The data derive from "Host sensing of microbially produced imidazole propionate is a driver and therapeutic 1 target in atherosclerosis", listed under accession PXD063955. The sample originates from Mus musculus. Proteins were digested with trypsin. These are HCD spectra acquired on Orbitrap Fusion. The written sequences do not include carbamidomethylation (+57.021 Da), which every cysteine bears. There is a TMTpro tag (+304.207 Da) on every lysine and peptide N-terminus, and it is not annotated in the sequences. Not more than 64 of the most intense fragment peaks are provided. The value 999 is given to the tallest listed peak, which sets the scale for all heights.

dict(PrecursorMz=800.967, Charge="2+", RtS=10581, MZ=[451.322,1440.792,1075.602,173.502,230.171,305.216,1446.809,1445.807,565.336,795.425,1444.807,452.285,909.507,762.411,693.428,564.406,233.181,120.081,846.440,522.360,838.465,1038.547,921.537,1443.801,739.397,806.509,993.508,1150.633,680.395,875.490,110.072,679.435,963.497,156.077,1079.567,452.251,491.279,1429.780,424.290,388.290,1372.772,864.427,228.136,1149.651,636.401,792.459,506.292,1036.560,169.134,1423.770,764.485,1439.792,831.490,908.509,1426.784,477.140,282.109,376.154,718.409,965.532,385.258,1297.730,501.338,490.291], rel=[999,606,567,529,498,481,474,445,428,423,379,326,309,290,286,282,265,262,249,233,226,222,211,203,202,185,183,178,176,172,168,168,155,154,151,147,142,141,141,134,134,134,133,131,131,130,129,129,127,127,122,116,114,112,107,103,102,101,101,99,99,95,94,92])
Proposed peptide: FLDDLGNAK
P(correct): 99%
Other candidates: none found
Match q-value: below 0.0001
From protein: BAG family molecular chaperone regulator 2 (Bag2, Q91YN9)
Residues: 124-132
Species: Mus musculus
Measured neutral mass: 1599.919 Da
Fragment assignments: y1 (451.322); y2 (522.360); y3 (636.401); y4 (693.428); y5 (806.509); y6 (921.537); y7 (1036.560); y8 (1149.651); b1 (452.285); b3 (680.395); b4 (795.425); b5 (908.509); b6 (965.532); b7 (1079.567); a1 (424.290); precursor-NH3^2 (792.459); immonium F (120.081); tag ion (305.216)